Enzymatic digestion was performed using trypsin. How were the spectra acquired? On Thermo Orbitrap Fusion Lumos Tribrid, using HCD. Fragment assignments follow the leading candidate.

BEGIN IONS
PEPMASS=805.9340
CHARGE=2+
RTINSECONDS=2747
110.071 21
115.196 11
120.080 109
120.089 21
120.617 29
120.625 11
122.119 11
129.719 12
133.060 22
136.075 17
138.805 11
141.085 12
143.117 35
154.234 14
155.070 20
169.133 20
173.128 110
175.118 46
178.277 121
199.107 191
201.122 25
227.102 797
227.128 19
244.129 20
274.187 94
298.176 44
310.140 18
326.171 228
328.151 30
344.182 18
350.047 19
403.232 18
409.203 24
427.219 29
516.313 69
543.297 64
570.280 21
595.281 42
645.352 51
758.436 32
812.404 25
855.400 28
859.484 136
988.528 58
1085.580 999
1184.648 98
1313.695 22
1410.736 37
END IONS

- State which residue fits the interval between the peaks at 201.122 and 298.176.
  gap=97.054; residue=proline (P); residue mass=97.053

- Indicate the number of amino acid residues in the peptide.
  Peptide length = 14 residues.

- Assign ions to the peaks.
  175.118 is y1 +R, 274.187 is y2 +V, 403.232 is y3 +E, 516.313 is y4 +L, 645.352 is y5 +E, 758.436 is y6 +I, 859.484 is y7 +T, 988.528 is y8 +E, 1085.580 is y9 +P, 543.297 is y9++, 1184.648 is y10 +V, 1313.695 is y11 +E, 1410.736 is y12 +P, 201.122 is b2 +SL, 298.176 is b3 +P, 427.219 is b4 +E, 409.203 is b4-H2O, 173.128 is a2, 199.107 is int PE-CO, 227.102 is int PE, 310.140 is int PET-H2O, 326.171 is int PEV, 328.151 is int PET, 344.182 is int ETI

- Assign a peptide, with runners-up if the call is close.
  SLPEVPETIELEVR
Conf.: 99%

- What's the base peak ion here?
  The peak at m/z 1085.580 comes from y9, that is, the last 9 residues (PETIELEVR), charge 1+.

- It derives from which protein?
  Basement membrane-specific heparan sulfate proteoglycan core protein (HSPG2, P98160), residues 4222 to 4235.